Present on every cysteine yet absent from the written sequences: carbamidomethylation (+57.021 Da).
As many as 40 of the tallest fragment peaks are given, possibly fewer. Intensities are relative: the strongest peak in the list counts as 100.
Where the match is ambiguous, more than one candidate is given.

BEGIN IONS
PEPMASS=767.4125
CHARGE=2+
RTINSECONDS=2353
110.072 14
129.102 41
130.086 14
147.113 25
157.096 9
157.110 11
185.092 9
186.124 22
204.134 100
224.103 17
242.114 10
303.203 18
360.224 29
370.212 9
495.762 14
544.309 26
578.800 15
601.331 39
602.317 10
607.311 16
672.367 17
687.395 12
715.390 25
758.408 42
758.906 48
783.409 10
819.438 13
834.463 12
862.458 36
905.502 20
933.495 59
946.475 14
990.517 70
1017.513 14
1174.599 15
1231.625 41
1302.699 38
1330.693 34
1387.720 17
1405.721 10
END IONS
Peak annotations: 147.113 is y1 +K | 204.134 is y2 +G | 303.203 is y3 +V | 360.224 is y4 +G | 544.309 is y6 +PS | 601.331 is y7 +G | 672.367 is y8 +A | 819.438 is y9 +F | 715.390 is b7 | 862.458 is b8 +F | 933.495 is b9 +A | 990.517 is b10 +G | 495.762 is b10^2 | 1174.599 is b12 +PS | 1231.625 is b13 +G | 1330.693 is b14 +V | 1387.720 is b15 +G | 129.102 is y1-H2O | 130.086 is y1-NH3 | 186.124 is y2-H2O | 578.800 is b12-H2O^2 | 607.311 is b13-H2O^2 | 687.395 is a7 | 834.463 is a8 | 905.502 is a9 | 1302.699 is a14 | 758.408 is precursor-H2O^2 | 758.906 is precursor-NH3^2 | 157.096 is int. GV | 185.092 is int. PS | 224.103 is int. GPS-H2O | 242.114 is int. GPS
Call: RPGGSFIFAGPSGVGK [99%]
Modifications: none
Elemental formula: C70H108N20O19
Bonds covered: 8 of 15
From protein: ATP-dependent protease, Hsp 100, part of multi-chaperone system with DnaK, DnaJ, and GrpE (clpB, Q0RB85)
Residues: 541-556
Species: Frankia alni
Measured neutral mass: 1532.810 Da

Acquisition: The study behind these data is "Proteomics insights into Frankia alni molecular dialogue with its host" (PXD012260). Source organism: Frankia alni ACN14a. Proteomic profiling of the nitrogen-fixing actinobacterium Frankia alni ACN14a to define proteins involved in its molecular dialogue with its actinorhizal plant host. The peptides result from digestion with trypsin. The mass spectrometer used for acquisition was Q Exactive.